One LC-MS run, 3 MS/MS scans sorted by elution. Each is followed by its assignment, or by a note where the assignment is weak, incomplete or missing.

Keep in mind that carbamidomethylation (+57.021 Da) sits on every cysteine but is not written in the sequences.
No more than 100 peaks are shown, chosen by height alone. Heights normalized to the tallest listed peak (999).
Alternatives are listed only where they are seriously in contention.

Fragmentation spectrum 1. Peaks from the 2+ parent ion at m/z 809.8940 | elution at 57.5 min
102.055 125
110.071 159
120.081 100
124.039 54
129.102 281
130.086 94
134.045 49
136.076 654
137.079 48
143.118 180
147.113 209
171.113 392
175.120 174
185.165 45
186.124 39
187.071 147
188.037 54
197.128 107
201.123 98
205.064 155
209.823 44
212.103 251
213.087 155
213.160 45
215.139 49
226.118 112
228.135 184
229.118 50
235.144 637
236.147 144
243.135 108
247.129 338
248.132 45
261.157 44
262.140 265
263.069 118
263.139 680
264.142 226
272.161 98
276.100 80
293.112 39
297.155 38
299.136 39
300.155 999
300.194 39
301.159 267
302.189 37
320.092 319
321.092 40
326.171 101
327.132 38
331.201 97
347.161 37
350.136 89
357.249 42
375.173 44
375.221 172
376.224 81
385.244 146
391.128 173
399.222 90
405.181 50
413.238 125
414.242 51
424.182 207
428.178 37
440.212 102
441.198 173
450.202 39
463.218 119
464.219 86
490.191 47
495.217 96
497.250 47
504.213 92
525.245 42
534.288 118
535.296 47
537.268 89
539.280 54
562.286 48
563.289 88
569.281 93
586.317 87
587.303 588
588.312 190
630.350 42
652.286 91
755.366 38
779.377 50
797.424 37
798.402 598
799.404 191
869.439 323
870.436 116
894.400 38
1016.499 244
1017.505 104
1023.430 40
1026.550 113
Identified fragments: [(147.113, "y1 +K"), (262.140, "y2 +N[+0.9840]"), (375.221, "y3 +I"), (587.303, "y5 +PD"), (798.402, "y7 +PN"), (869.439, "y8 +A"), (1016.499, "y9 +F"), (171.113, "b2 +VA"), (228.135, "b3 +G"), (375.173, "b4 +M[+15.9949]"), (490.191, "b5 +D"), (129.102, "y1-H2O"), (130.086, "y1-NH3"), (539.280, "b6-CH4SO"), (143.118, "a2"), (276.100, "AGM[+15.9949] internal"), (320.092, "GM[+15.9949]D internal"), (326.171, "PDI internal"), (327.132, "NPD internal"), (391.128, "AGM[+15.9949]D internal"), (424.182, "PNPD internal"), (440.212, "NPDI internal"), (441.198, "PDIN[+0.9840] internal"), (537.268, "PNPDI internal"), (120.081, "F immonium"), (321.092, "GM[+15.9949]D internal 13C"), (376.224, "y3 13C"), (588.312, "y5 13C"), (799.404, "y7 13C"), (870.436, "y8 13C"), (1017.505, "y9 13C")]
Leading candidate: VAGM[+15.9949]DLFAPNPDIN[+0.9840]K
Probability correct: 0.99
Chemical formula: C71H111N17O24S
Bonds covered: 11 of 14

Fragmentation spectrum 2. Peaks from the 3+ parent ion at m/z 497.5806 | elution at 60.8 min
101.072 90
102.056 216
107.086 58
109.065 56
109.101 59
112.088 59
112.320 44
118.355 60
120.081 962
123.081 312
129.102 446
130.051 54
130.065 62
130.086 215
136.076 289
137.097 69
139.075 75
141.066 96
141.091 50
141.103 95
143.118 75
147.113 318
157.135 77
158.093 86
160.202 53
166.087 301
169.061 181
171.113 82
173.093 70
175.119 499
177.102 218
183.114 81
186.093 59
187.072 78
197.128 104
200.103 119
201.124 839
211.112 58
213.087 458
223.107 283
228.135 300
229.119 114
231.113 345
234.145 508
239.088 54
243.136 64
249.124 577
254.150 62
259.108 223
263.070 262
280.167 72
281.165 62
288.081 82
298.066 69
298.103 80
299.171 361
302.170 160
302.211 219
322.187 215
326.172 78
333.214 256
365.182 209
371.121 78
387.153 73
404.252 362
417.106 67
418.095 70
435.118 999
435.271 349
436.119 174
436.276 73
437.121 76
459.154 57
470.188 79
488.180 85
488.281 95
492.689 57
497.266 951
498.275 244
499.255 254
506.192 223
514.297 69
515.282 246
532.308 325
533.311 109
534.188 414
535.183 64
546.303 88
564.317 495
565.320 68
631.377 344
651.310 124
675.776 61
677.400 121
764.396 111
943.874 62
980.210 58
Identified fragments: [(147.113, "y1 +K"), (234.145, "y2 +S"), (333.214, "y3 +V"), (404.252, "y4 +A"), (532.308, "y5 +Q"), (631.377, "y6 +V"), (263.070, "b2 +M[+15.9949]D"), (435.118, "b4 +GD"), (534.188, "b5 +V"), (129.102, "y1-H2O"), (130.086, "y1-NH3"), (514.297, "y5-H2O"), (515.282, "y5-NH3"), (371.121, "b4-CH4SO"), (417.106, "b4-H2O"), (470.188, "b5-CH4SO"), (506.192, "a5"), (288.081, "DGD internal"), (299.171, "VQA internal"), (326.172, "PDI internal"), (387.153, "DGDV internal"), (101.072, "Q immonium"), (436.119, "b4 13C"), (437.121, "b4 13C2"), (533.311, "y5 13C")]
Leading candidate: M[+15.9949]DGDVPDIVQAVSK at M+1
Probability correct: 0.99
Chemical formula: C62H104N16O24S
Bonds covered: 9 of 13

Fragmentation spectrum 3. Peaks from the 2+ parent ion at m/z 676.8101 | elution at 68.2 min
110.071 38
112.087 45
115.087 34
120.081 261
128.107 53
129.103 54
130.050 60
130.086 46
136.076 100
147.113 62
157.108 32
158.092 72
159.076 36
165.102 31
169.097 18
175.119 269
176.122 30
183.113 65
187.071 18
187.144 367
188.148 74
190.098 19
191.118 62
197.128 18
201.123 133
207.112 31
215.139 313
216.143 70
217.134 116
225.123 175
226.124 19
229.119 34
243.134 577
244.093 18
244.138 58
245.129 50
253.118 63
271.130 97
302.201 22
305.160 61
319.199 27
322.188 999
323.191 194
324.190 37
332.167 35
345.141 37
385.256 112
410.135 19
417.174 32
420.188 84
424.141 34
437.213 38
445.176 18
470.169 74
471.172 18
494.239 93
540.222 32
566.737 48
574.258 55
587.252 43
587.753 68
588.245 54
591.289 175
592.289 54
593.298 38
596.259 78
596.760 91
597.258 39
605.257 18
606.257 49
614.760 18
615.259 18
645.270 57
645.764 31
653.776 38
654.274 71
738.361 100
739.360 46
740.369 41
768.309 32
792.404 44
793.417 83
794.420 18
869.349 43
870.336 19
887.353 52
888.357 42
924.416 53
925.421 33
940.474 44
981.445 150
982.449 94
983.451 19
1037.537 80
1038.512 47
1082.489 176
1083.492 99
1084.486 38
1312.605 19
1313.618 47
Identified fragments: [(175.119, "y1 +R"), (322.188, "y2 +F"), (437.213, "y3 +D"), (494.239, "y4 +G"), (591.289, "y5 +P"), (738.361, "y6 +F"), (924.416, "y8 +GE"), (981.445, "y9 +G"), (1082.489, "y10 +T"), (271.130, "b2 +[+42.0106]-DI"), (615.259, "b6"), (157.108, "y1-H2O"), (158.092, "y1-NH3"), (305.160, "y2-NH3"), (420.188, "y3-NH3"), (574.258, "y5-NH3"), (253.118, "b2-H2O"), (130.050, "a1"), (243.134, "a2"), (159.076, "TG internal"), (187.071, "GE internal"), (187.144, "IT-CO internal"), (197.128, "IT-H2O internal"), (215.139, "IT internal"), (217.134, "FP-CO internal"), (244.093, "GGE internal"), (245.129, "FP internal"), (345.141, "TGGE internal"), (417.174, "FPGD internal"), (112.087, "R-NH3 immonium"), (120.081, "F immonium"), (176.122, "y1 13C"), (188.148, "IT-CO internal 13C"), (216.143, "IT internal 13C"), (244.138, "a2 13C"), (323.191, "y2 13C"), (324.190, "y2 13C2"), (592.289, "y5 13C"), (593.298, "y5 13C2"), (739.360, "y6 13C"), (740.369, "y6 13C2"), (925.421, "y8 13C"), (982.449, "y9 13C"), (983.451, "y9 13C2"), (1083.492, "y10 13C")]
Leading candidate: [+42.0106]-DITGGEFPGDFR
Probability correct: 0.80

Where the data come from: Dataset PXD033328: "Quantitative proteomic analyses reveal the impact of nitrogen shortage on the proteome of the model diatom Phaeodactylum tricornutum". Sampled organism(s): Phaeodactylum tricornutum. 20 µg protein stacked in NuPAGE gel, in-gel trypsin digestion, tip-based strong cation exchange into 4 fractions, C18 desalting; nanoLC (Reprosil C18, 140 min gradient) on Q Exactive HF, data-dependent MS/MS. The sample: strain: Pt1 CCMP2561; material: cells; time: 7 days. The protein sample was treated with trypsin for digestion. Note that the data were acquired on Q Exactive HF with HCD fragmentation.